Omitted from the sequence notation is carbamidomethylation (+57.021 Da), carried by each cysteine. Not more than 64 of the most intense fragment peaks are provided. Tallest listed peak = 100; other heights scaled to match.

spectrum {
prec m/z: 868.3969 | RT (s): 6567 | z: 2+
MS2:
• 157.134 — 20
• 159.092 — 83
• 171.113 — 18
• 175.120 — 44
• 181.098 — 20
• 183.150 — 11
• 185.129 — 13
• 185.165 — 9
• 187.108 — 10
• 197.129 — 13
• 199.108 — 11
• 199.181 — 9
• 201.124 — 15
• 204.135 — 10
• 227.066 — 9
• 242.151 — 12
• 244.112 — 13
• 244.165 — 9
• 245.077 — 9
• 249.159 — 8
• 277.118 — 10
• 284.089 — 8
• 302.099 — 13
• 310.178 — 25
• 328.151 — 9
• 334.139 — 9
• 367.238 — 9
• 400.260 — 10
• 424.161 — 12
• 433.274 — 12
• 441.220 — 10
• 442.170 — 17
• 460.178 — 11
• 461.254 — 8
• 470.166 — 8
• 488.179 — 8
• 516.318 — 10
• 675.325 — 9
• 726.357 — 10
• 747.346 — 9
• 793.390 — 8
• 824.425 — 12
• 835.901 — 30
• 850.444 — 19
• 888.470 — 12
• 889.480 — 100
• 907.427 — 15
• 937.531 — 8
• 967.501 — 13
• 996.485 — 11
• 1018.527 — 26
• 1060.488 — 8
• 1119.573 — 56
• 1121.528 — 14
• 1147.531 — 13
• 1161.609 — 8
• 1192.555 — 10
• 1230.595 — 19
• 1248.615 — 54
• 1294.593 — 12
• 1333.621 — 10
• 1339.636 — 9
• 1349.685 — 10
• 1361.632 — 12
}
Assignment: (+42.01)-SDGWETEPFELVER
Probability correct: 75%
Runners-up: -
Annotation:
889.480  y7
159.092  Imm-W
1119.573  y9
1248.615  y10
175.120  y1
1018.527  y8
1230.595  y10-H2O
302.099  b3
516.318  y4
277.118  int. FE
227.066  b2-H2O
328.151  int. TEP
245.077  b2
470.166  b4-H2O
488.179  b4
284.089  b3-H2O

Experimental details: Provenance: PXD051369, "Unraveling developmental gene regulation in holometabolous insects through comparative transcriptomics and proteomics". The sample was obtained from Bombyx mori. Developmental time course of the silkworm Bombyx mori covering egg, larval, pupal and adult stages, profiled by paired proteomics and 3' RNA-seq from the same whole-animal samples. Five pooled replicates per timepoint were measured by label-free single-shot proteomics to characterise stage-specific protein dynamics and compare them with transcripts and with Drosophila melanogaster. Experimental condition: material: whole animal; time: pupa, day 3 post-pupation; stage: pupa. Proteins were digested with trypsin. MS2 spectra: HCD, acquired on Orbitrap Exploris 480.